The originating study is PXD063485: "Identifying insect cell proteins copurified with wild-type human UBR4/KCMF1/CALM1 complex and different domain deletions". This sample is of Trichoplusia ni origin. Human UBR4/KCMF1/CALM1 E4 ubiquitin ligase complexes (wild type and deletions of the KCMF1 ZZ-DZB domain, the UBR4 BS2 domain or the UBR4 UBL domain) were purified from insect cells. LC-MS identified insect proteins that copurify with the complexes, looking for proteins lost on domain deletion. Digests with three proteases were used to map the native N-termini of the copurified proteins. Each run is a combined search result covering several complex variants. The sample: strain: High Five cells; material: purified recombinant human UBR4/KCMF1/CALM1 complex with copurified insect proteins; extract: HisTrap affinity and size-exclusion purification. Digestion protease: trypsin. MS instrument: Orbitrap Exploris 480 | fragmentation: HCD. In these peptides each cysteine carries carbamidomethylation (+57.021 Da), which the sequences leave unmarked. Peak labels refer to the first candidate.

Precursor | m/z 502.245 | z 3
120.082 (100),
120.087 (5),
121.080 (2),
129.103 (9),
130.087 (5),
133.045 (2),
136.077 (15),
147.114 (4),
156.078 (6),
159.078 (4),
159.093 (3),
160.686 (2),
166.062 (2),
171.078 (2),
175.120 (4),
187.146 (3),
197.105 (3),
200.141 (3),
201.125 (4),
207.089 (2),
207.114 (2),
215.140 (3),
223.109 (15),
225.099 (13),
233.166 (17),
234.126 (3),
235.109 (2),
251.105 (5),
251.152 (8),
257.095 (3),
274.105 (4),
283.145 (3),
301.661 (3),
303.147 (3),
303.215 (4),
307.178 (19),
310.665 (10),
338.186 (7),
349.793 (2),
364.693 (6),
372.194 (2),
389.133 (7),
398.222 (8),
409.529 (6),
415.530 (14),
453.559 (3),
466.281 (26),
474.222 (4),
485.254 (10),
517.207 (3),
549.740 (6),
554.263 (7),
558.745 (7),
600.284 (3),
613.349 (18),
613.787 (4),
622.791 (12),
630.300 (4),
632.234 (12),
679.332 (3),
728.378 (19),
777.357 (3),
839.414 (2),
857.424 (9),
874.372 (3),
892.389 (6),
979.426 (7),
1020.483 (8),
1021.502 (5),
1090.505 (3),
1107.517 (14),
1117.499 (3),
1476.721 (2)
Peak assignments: 147.114 (y1 +K) | 303.215 (y2 +R) | 466.281 (y3 +Y) | 613.349 (y4 +F) | 307.178 (y4(2+)) | 728.378 (y5 +D) | 364.693 (y5(2+)) | 857.424 (y6 +E) | 1020.483 (y7 +Y) | 1107.517 (y8 +S) | 554.263 (y8(2+)) | 622.791 (y9(2+) +H) | 415.530 (y9(3+)) | 679.332 (y10(2+) +L) | 398.222 (b3 +FLH) | 485.254 (b4 +S) | 777.357 (b6 +YE) | 892.389 (b7 +D) | 129.103 (y1-H2O) | 130.087 (y1-NH3) | 839.414 (y6-H2O) | 613.787 (y9-H2O(2+)) | 234.126 (b4-H2O(2+)) | 874.372 (b7-H2O) | 233.166 (a2) | 197.105 (int HS-CO) | 207.089 (int HS-H2O) | 223.109 (int SY-CO) | 225.099 (int HS) | 251.105 (int SY) | 251.152 (int LH) | 338.186 (int LHS) | 517.207 (int HSYE) | 120.082 (imm(F)) | 136.077 (imm(Y))
Peptide candidates:
* FLHSYEDFYRK (99%)
Elemental formula: C72H97N17O19; Calculated monoisotopic mass: 1503.7147 Da; Intensity explained: 72%; Bond coverage: 10 of 10; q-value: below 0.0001; From protein: AT-rich interactive domain-containing protein 4A isoform X2 (LOC113504862, A0A7E5WQX1); Observed mass: 1503.713 Da; Order not shown by the fragments: none